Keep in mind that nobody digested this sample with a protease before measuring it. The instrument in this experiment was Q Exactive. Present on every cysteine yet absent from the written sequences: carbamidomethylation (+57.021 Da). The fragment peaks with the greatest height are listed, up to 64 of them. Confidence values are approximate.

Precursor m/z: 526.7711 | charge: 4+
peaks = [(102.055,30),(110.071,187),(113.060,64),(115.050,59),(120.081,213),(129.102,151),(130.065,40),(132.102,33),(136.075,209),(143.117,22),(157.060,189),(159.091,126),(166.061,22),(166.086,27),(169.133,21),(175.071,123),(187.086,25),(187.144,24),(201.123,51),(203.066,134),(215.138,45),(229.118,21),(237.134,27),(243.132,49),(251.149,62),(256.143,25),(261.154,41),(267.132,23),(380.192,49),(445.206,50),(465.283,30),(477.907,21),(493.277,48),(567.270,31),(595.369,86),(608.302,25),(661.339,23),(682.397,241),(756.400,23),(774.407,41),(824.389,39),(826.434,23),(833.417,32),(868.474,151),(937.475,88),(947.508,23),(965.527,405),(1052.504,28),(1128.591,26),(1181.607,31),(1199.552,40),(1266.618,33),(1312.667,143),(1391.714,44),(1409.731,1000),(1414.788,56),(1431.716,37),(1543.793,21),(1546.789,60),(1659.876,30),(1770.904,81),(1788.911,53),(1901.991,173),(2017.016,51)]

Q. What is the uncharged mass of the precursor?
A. The expression (m/z − 1.00728) × 4 evaluates to 2103.055 Da.

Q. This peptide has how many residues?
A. The peptide has 18 residues.

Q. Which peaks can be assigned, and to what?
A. 132.102 -> y1 +L, 595.369 -> y5, 682.397 -> y6 +S, 868.474 -> y7 +W, 965.527 -> y8 +P, 1128.591 -> y9 +Y, 1312.667 -> y11 +PS, 1409.731 -> y12 +P, 1546.789 -> y13 +H, 1659.876 -> y14 +L, 1788.911 -> y15 +E, 1901.991 -> y16 +L, 2017.016 -> y17 +D, 203.066 -> b2 +SD, 947.508 -> y8-H2O, 1391.714 -> y12-H2O, 1770.904 -> y15-H2O, 175.071 -> a2, 201.123 -> int(DL-CO), 215.138 -> int(LE-CO), 229.118 -> int(DL), 243.132 -> int(LE), 251.149 -> int(LH), 380.192 -> int(ELH), 445.206 -> int(PPSY), 493.277 -> int(LELH), 102.055 -> immonium E, 110.071 -> immonium H, 136.075 -> immonium Y, 159.091 -> immonium W

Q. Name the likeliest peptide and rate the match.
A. SDLELHPPSYPWSHRGLL - firm, 99%